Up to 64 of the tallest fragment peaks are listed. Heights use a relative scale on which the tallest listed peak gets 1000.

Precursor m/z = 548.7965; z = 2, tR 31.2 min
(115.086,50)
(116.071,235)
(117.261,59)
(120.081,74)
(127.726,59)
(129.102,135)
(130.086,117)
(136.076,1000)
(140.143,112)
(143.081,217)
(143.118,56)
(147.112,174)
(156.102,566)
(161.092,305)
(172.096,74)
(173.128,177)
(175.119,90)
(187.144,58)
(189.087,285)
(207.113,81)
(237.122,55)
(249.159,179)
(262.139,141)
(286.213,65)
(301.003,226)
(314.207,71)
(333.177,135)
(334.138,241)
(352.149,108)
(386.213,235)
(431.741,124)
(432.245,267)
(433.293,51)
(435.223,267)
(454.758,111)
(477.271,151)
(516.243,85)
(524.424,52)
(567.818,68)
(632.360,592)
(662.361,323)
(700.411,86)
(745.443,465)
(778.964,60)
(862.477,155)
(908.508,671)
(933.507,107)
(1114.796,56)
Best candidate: STYLK[+72.0211]VADK (0.90)
Mods: lactylation on K5 | Chemical formula: C49H81N11O17 | Theoretical neutral mass: 1095.5812 Da | Precursor error: -2.5 ppm | Explained intensity: 55% | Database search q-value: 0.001 | Protein: Protein disulfide-isomerase (LOC113211070, A0A6J1SW56) | Position in protein: 166-174 | Stretches of unproven order: S1-T2
Explained peaks: 129.102 = y1-H2O, 130.086 = y1-NH3, 136.076 = imm(Y), 147.112 = y1, 161.092 = a2, 189.087 = b2, 262.139 = y2, 286.213 = internal LK[+72.0211]-CO, 314.207 = internal LK[+72.0211], 333.177 = y3, 334.138 = b3-H2O, 352.149 = b3, 432.245 = y4, 454.758 = y7²⁺, 477.271 = internal YLK[+72.0211], 632.360 = y5, 745.443 = y6, 908.508 = y7

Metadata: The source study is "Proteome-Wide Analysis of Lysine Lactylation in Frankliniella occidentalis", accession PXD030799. This one is from Frankliniella sp. BIOUG14947-G11. Proteins were subjected to digestion with trypsin. Instrument and fragmentation method: Q Exactive HF, HCD.